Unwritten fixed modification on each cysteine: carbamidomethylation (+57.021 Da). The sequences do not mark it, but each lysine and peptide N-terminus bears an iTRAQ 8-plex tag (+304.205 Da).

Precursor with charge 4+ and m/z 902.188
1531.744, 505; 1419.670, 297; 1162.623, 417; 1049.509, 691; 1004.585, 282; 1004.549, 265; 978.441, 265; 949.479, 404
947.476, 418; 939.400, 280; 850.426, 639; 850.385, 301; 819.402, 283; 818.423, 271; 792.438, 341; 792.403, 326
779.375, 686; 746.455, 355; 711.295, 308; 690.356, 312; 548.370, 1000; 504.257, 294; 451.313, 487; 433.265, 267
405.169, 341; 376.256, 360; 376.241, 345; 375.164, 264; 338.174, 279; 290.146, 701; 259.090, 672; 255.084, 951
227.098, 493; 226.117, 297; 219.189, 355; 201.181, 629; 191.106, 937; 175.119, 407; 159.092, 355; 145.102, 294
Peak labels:
175.119 y1
290.146 y2
376.256 b1
405.169 y3
433.265 b2
779.375 y6
818.423 b5
947.476 b6
1049.509 y9
1531.744 b12
Best hit: AGQEQENEGGNIFSGFTPEFLAQAFQVDDR
Match confidence: 90%
Explained intensity: 27%; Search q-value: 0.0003; Neutral mass: 3604.723 Da; Order taken from the database: Q3-Q5, N7-I12, F13-L21, A22-A24, F25-V27

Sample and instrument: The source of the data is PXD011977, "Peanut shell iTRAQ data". Organism of origin: Arachis hypogaea. Sample conditions: run type: fraction series; material: shell; extract: high-pH reversed-phase peptide fraction; itraq channels: mixed treatment conditions. Protease: trypsin. The measurements were made on TripleTOF 5600.